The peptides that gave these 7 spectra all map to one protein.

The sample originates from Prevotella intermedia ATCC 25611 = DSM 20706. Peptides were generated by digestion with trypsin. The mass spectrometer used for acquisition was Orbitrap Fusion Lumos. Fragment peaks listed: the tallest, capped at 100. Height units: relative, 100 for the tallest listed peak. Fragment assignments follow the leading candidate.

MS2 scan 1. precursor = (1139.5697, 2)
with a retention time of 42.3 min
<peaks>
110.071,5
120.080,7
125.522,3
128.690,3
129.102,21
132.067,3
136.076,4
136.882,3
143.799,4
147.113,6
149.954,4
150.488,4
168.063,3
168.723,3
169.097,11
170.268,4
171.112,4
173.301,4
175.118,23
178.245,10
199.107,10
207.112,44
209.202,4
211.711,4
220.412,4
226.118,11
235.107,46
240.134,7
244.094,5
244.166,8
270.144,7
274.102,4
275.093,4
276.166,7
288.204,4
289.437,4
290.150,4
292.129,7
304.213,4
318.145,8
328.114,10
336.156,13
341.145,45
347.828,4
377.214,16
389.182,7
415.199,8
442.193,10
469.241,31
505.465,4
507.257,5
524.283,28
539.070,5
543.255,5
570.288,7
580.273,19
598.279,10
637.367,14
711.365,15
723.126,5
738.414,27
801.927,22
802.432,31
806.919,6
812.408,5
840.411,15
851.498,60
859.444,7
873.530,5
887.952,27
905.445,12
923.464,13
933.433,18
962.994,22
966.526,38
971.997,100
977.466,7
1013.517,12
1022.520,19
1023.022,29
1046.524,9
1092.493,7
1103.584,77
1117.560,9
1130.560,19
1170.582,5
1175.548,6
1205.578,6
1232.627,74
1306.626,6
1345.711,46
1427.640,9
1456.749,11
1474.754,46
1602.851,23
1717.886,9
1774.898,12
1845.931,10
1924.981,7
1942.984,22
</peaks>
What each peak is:
  110.071 Imm-H
  120.080 Imm-F
  169.097 internal-PA
  171.112 internal-TP-CO
  175.118 y1
  199.107 internal-TP
  207.112 a2
  226.118 internal-PAG
  235.107 b2
  244.094 internal-AGD
  270.144 internal-TPA
  276.166 y2
  318.145 b3-H2O
  336.156 b3
  341.145 internal-PAGD
  377.214 y3
  415.199 b4-H2O
  469.241 internal-PAGDK
  507.257 y4-NH3
  524.283 y4
  543.255 b6-H2O
  598.279 internal-PAGDKE
  637.367 y5
  738.414 y6
  801.927 y13²⁺
  802.432 y13²⁺+i
  851.498 y7
  859.444 y14²⁺
  887.952 y15²⁺
  923.464 y16²⁺
  933.433 b9
  962.994 y17-H2O²⁺
  966.526 y8
  971.997 y17²⁺
  1013.517 y18-H2O²⁺
  1022.520 y18²⁺
  1023.022 y18²⁺+i
  1046.524 b10
  1103.584 y9
  1130.560 precursor-H2O²⁺
  1175.548 b11
  1232.627 y10
  1345.711 y11
  1427.640 b13
  1456.749 y12-H2O
  1474.754 y12
  1602.851 y13
  1717.886 y14
  1774.898 y15
  1845.931 y16
  1924.981 y17-H2O
  1942.984 y17
ID: SFTPAGDKEIEHDITIFTTR [0.99]

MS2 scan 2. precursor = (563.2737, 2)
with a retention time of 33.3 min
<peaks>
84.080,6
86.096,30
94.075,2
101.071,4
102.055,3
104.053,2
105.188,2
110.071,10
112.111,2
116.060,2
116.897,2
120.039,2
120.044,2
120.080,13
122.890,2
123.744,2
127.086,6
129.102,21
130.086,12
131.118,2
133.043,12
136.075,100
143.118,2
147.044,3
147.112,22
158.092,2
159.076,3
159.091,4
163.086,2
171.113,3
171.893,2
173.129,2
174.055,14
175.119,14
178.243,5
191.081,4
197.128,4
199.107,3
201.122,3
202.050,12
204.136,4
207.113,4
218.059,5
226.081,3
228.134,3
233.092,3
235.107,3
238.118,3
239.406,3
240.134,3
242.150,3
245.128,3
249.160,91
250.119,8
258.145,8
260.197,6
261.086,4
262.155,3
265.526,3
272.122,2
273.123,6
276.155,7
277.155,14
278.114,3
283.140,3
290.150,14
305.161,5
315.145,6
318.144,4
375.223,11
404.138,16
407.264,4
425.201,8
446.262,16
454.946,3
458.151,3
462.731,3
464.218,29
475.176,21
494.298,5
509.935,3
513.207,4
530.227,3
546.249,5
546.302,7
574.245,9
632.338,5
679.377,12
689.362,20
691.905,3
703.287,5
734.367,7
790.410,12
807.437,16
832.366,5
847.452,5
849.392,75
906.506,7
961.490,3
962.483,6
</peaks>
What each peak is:
  84.080 Imm-K-NH3
  86.096 Imm-L/I
  102.055 Imm-E
  129.102 y1-H2O
  130.086 y1-NH3
  133.043 Imm-C(cam)
  136.075 Imm-Y
  143.118 internal-AV-CO
  147.112 y1
  159.091 Imm-W
  171.113 internal-AV
  218.059 internal-C[Carbamidomethyl]G
  249.160 a2
  258.145 y2-H2O
  276.155 y2
  277.155 b2
  315.145 internal-GWA
  375.223 y3
  404.138 internal-C[Carbamidomethyl]GW
  425.201 y7²⁺
  446.262 y4
  475.176 internal-C[Carbamidomethyl]GWA
  632.338 y5
  689.362 y6
  849.392 y7
  962.483 y8
ID: YIC[Carbamidomethyl]GWAVEK [0.99]

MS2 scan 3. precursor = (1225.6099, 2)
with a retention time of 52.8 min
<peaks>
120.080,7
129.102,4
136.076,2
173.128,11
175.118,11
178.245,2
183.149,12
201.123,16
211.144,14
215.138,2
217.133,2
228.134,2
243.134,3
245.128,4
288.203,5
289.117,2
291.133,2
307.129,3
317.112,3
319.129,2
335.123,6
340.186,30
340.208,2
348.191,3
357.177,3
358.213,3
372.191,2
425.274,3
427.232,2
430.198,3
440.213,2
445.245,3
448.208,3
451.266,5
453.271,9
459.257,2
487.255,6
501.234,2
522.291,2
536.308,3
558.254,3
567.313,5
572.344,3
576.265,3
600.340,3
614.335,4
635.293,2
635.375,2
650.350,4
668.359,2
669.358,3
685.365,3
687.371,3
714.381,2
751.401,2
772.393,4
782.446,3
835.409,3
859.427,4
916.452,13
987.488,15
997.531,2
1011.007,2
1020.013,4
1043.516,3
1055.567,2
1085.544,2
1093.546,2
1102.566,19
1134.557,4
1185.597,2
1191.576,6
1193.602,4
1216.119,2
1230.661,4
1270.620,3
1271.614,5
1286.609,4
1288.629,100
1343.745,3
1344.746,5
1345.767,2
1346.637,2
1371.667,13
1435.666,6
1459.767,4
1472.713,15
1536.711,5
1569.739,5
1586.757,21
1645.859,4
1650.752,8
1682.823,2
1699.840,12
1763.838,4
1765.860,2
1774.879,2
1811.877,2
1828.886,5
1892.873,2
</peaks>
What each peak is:
  120.080 Imm-F
  136.076 Imm-Y
  173.128 a2
  175.118 y1
  183.149 internal-PL-CO
  201.123 b2
  211.144 internal-PL
  215.138 internal-LE-CO
  217.133 internal-FP-CO
  228.134 internal-LN
  243.134 internal-LE
  245.128 internal-FP
  288.203 y2
  340.186 internal-PLE
  348.191 b3
  357.177 internal-ELN
  358.213 internal-FPL
  427.232 b4-H2O
  445.245 b4
  451.266 y3
  453.271 internal-PLEL
  487.255 internal-FPLE
  567.313 internal-PLELN
  614.335 y4
  668.359 internal-PLELNT
  669.358 b6-H2O
  685.365 y5
  687.371 b6
  772.393 y6
  782.446 b7-H2O
  859.427 y7
  916.452 y8
  987.488 y9
  997.531 b9-H2O
  1134.557 y10
  1191.576 y11
  1193.602 precursor-CH4SO²⁺
  1270.620 y12-H2O
  1271.614 y12-NH3
  1288.629 y12
  1371.667 y13-CH4SO
  1435.666 y13
  1472.713 y14-CH4SO
  1536.711 y14
  1586.757 y15-CH4SO
  1650.752 y15
  1699.840 y16-CH4SO
  1763.838 y16
  1828.886 y17-CH4SO
  1892.873 y17
ID: TVFPLELNTM[Oxidation]PGFAGSSAYYLR [0.99]

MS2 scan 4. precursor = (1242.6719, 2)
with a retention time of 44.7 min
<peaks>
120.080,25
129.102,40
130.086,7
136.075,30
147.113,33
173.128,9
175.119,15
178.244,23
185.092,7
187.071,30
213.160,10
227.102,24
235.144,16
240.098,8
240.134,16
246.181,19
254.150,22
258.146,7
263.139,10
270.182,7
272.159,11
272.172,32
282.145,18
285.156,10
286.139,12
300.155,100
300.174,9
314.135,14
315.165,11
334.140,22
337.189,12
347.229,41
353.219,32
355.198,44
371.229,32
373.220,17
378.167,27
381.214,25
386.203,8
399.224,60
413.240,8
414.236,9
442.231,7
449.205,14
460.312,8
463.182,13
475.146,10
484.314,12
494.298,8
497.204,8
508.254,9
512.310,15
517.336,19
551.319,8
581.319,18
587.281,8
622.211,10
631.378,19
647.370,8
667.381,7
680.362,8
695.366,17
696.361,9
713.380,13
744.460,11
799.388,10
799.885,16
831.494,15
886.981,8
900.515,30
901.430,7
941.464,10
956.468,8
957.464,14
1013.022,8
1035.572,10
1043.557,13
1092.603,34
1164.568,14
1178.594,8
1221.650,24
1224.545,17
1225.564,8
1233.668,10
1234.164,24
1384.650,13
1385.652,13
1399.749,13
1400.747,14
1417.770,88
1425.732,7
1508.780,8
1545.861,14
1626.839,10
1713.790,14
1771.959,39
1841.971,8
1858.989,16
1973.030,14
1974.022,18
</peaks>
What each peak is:
  120.080 Imm-F
  129.102 y1-H2O
  130.086 y1-NH3
  147.113 y1
  185.092 internal-SP
  187.071 b2
  213.160 internal-IV
  227.102 internal-PE
  240.134 internal-EK-H2O
  246.181 y2
  258.146 internal-EK
  270.182 internal-GIV
  272.159 a3
  282.145 b3-H2O
  285.156 internal-LNG
  286.139 internal-VEG
  300.155 b3
  314.135 internal-SPE
  315.165 internal-INS
  337.189 internal-PEK-H2O
  347.229 y3
  355.198 internal-PEK
  371.229 a4
  381.214 b4-H2O
  386.203 internal-NGLT
  399.224 b4
  414.236 internal-VINS
  442.231 internal-SPEK
  460.312 y4
  484.314 a5
  494.298 b5-H2O
  512.310 b5
  517.336 y5
  551.319 internal-PEKPV
  587.281 internal-PVEGGF
  631.378 y6
  680.362 internal-PEKPVE
  695.366 b7-H2O
  696.361 b7-NH3
  713.380 b7
  744.460 y7
  831.494 y8
  1013.022 b20²⁺
  1043.557 y20²⁺
  1092.603 y11
  1221.650 y12
  1233.668 precursor-H2O²⁺
  1234.164 precursor-NH3²⁺
  1399.749 y14-H2O
  1400.747 y14-NH3
  1417.770 y14
  1545.861 y15
  1771.959 y17
  1841.971 y18-NH3
  1858.989 y18
  1973.030 y19
  1974.022 y19+i
ID: EGIVINSPEKPVEGGFSLNGLTVK [0.99]

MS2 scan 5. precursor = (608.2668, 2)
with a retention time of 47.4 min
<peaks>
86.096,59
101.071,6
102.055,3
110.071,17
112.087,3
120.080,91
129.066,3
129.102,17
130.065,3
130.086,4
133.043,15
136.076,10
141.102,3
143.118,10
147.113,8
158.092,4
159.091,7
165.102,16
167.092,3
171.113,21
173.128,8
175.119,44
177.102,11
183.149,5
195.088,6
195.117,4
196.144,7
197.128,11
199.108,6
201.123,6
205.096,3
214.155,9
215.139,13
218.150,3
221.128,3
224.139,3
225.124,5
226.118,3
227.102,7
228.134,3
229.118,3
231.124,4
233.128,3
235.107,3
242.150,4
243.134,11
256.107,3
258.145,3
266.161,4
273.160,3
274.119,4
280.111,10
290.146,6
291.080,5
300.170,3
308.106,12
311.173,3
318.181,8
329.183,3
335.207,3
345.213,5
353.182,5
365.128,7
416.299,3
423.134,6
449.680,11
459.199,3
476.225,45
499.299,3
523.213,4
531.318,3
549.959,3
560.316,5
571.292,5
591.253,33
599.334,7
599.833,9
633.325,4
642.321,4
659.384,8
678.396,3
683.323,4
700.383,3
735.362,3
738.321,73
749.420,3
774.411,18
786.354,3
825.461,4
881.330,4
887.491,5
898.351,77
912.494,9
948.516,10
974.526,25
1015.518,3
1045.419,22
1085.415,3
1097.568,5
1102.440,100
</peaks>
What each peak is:
  86.096 Imm-L/I
  112.087 Imm-R-NH3
  120.080 Imm-F
  133.043 Imm-C(cam)
  143.118 a2
  158.092 y1-NH3
  159.091 Imm-W
  171.113 b2
  175.119 y1
  177.102 internal-GF-CO
  205.096 internal-GF
  280.111 internal-FC[Carbamidomethyl]-CO
  290.146 y2
  300.170 b3-H2O
  308.106 internal-FC[Carbamidomethyl]
  318.181 b3
  365.128 internal-GFC[Carbamidomethyl]
  423.134 internal-C[Carbamidomethyl]FD
  449.680 y6²⁺
  459.199 y3-NH3
  476.225 y3
  523.213 y7²⁺
  591.253 y4
  738.321 y5
  881.330 y6-NH3
  898.351 y6
  1045.419 y7
  1085.415 y8-NH3
  1102.440 y8
ID: IGFC[Carbamidomethyl]FDWDR [0.99]
Probably co-isolated: IELWGEGQSFFDIKR, charge 3, m/z 608.98; its peaks: b2 243.134, y3 416.299, y5 678.396, y6 825.461, y7 912.494, y9 1097.568

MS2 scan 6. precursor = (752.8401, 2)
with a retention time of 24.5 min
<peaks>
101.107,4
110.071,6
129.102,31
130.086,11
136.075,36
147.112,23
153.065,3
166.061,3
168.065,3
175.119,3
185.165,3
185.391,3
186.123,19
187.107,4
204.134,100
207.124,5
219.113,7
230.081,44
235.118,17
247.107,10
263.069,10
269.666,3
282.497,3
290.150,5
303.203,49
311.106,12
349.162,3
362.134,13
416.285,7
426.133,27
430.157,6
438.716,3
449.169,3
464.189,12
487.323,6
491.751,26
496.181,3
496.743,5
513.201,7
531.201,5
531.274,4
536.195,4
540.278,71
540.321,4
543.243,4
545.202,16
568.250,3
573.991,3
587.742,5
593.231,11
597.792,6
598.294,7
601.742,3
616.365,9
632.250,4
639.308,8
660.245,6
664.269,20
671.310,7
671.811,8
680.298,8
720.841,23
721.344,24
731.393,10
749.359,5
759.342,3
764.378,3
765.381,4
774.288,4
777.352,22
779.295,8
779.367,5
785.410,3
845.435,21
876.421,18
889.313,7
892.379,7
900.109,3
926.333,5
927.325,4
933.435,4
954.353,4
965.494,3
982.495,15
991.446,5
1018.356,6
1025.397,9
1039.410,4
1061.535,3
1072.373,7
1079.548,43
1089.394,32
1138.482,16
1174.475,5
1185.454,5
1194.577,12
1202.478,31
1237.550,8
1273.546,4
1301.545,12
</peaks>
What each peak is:
  101.107 Imm-K
  110.071 Imm-H
  129.102 y1-H2O
  130.086 y1-NH3
  136.075 Imm-Y
  147.112 y1
  186.123 y2-H2O
  187.107 y2-NH3
  204.134 y2
  207.124 internal-PH-CO
  235.118 internal-PH
  247.107 b2-CH4SO
  263.069 internal-M[Oxidation]D
  303.203 y3
  311.106 b2
  349.162 internal-PHN
  362.134 b3-CH4SO
  416.285 y4
  426.133 b3
  430.157 internal-NDEA
  464.189 internal-DPHN
  487.323 y5
  491.751 y9²⁺
  496.181 internal-HNDE
  531.274 y10-H2O²⁺
  536.195 b9-H2O²⁺
  540.278 y10²⁺
  545.202 b9²⁺
  593.231 b10-NH3²⁺
  597.792 y11²⁺
  598.294 y11²⁺+i
  601.742 b10²⁺
  616.365 y6
  632.250 a5
  639.308 y12-CH4SO²⁺
  660.245 b5
  664.269 internal-PHNDEA
  671.310 y12²⁺
  671.811 y12²⁺+i
  720.841 precursor-CH4SO²⁺
  721.344 precursor-CH4SO²⁺+i
  731.393 y7
  774.288 b6
  845.435 y8
  889.313 b7
  954.353 b8-CH4SO
  982.495 y9
  1018.356 b8
  1025.397 b9-CH4SO
  1061.535 y10-H2O
  1072.373 b9-NH3
  1079.548 y10
  1089.394 b9
  1138.482 b10-CH4SO
  1185.454 b10-NH3
  1194.577 y11
  1202.478 b10
  1237.550 b11-CH4SO
  1273.546 a11
  1301.545 b11
ID: YM[Oxidation]DPHNDEALVGK [0.99]

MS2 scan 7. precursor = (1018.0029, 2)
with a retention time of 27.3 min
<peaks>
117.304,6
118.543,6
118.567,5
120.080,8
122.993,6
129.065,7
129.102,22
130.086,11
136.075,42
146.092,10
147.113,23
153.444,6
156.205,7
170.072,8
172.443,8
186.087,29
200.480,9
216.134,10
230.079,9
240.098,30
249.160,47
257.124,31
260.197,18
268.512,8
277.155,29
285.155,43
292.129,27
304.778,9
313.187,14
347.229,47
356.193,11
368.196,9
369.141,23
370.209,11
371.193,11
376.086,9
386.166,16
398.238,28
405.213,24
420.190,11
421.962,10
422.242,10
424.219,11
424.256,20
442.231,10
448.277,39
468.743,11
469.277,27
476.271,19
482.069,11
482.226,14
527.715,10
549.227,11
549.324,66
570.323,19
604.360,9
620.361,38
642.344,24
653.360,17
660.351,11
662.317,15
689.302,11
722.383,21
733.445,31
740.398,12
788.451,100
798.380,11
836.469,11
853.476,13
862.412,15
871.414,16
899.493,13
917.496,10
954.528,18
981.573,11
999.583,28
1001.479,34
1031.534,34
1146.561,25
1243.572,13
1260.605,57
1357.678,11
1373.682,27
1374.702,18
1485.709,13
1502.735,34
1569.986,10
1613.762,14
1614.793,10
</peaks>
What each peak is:
  129.102 y1-H2O
  130.086 y1-NH3
  136.075 Imm-Y
  147.113 y1
  249.160 a2
  260.197 y2
  277.155 b2
  313.187 internal-PSK
  347.229 y3
  371.193 internal-QEL
  386.166 internal-QQE
  405.213 b3
  420.190 internal-YQQ
  442.231 internal-EPSK
  476.271 y4
  549.227 internal-YQQE
  604.360 y5
  642.344 internal-PSKESL
  662.317 b5
  788.451 y7
  917.496 y8
  1031.534 y9
  1146.561 y10
  1243.572 y11-NH3
  1260.605 y11
  1373.682 y12
  1485.709 y13-NH3
  1502.735 y13
  1613.762 y14-NH3
ID: LYQQELNDNEPSKESLK [0.99]

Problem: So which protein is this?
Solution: Leucine--tRNA ligase (leuS, A0A2M8MBA4).

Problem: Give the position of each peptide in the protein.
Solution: IGFCFDWDR (114-122), SFTPAGDKEIEHDITIFTTR (291-310), EGIVINSPEKPVEGGFSLNGLTVK (436-459), TVFPLELNTMPGFAGSSAYYLR (560-581), YMDPHNDEALVGK (582-594), YICGWAVEK (719-727), LYQQELNDNEPSKESLK (784-800).

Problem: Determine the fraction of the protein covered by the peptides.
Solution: 12% of the sequence (114 out of 949 residues).